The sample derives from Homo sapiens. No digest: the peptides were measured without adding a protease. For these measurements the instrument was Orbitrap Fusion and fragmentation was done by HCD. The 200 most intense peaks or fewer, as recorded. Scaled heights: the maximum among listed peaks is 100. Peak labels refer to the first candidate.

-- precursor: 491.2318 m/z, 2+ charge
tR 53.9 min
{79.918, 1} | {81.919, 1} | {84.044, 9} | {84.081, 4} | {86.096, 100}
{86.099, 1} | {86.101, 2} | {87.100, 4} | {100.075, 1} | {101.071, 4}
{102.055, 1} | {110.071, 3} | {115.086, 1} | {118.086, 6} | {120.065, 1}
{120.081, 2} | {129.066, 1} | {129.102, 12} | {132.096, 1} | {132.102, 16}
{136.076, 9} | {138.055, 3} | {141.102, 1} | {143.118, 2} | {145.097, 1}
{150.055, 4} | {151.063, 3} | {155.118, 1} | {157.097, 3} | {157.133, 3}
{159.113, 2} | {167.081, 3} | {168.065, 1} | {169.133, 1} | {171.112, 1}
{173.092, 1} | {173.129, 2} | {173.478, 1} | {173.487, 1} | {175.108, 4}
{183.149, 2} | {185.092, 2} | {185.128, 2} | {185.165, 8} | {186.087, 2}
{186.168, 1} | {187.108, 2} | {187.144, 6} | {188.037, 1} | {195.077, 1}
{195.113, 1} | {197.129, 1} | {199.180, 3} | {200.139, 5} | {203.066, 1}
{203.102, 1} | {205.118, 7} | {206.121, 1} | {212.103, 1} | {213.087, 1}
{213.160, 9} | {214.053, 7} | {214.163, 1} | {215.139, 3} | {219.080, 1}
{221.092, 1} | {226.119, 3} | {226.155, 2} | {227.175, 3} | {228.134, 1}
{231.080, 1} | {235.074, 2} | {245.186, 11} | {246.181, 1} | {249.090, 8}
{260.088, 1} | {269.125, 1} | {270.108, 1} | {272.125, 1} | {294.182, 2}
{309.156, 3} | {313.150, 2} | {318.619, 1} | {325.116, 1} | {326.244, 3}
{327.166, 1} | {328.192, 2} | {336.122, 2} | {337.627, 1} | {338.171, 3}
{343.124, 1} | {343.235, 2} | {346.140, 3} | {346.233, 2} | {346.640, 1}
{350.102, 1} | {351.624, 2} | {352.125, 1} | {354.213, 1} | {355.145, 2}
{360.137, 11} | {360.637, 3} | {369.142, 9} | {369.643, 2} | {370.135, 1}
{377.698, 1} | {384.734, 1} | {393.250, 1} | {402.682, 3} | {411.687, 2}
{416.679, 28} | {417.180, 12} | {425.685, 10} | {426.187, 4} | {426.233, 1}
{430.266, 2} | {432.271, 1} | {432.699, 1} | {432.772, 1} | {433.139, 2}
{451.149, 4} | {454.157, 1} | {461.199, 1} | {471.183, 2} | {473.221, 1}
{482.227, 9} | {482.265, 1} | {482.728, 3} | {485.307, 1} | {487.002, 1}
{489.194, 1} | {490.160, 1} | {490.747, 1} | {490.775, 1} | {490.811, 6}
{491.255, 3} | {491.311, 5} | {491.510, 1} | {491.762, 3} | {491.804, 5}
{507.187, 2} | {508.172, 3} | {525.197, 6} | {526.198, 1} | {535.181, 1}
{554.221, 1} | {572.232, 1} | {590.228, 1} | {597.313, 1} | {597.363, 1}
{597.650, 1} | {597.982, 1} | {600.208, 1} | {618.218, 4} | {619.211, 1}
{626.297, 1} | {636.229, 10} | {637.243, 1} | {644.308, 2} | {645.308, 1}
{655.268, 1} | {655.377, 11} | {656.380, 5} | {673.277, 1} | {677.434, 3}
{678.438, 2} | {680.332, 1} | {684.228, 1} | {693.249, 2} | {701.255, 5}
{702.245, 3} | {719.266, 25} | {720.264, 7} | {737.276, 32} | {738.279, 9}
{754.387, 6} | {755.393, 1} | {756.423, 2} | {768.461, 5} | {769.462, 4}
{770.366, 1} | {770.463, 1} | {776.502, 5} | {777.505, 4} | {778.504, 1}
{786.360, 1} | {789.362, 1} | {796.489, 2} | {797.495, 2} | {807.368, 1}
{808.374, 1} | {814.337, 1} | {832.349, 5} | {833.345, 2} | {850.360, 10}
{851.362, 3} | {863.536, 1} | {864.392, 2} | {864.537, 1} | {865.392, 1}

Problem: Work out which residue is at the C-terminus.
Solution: It is leucine or isoleucine (L/I).

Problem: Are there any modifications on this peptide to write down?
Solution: Yes, the peptide carries oxidation on M2.

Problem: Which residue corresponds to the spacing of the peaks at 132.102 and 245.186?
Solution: With a residue mass of 113.084, leucine or isoleucine (L/I) matches the gap of 113.084.

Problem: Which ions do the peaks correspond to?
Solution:
* 84.044 = imm(Q-NH3)
* 86.096 = imm(L/I)
* 87.100 = imm(L/I) M+1
* 101.071 = imm(Q)
* 132.102 = y(1)
* 185.092 = b(2)-CH4SO
* 186.087 = internal GQ
* 187.144 = internal TL-CO
* 197.129 = internal TL-H2O
* 203.066 = internal SD
* 215.139 = internal TL
* 221.092 = a(2)
* 227.175 = y(2)-H2O
* 231.080 = b(2)-H2O
* 235.074 = internal M(ox)S
* 245.186 = y(2)
* 249.090 = b(2)
* 260.088 = internal SDG
* 272.125 = b(3)-CH4SO
* 336.122 = b(3)
* 346.233 = y(3)
* 350.102 = internal M(ox)SD
* 433.139 = b(4)-H2O
* 451.149 = b(4)
* 482.227 = prec-H2O^2
* 482.728 = prec-H2O^2 M+1
* 508.172 = b(5)
* 572.232 = b(6)-CH4SO
* 618.218 = b(6)-H2O
* 636.229 = b(6)
* 673.277 = b(7)-CH4SO
* 719.266 = b(7)-H2O
* 720.264 = b(7)-H2O M+1
* 737.276 = b(7)
* 738.279 = b(7) M+1
* 786.360 = b(8)-CH4SO
* 832.349 = b(8)-H2O
* 833.345 = b(8)-H2O M+1
* 850.360 = b(8)
* 851.362 = b(8) M+1

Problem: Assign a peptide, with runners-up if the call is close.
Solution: TM(ox)SDGQTLL, 99%
Likely also present: ALAKPPVVSV/2 at m/z 490.81, with y(1) 118.086, b(2) 185.128, y(2) 205.118, y(6) 597.363, b(7) 677.434, b(8) 776.502, y(8) 796.489, b(9) 863.536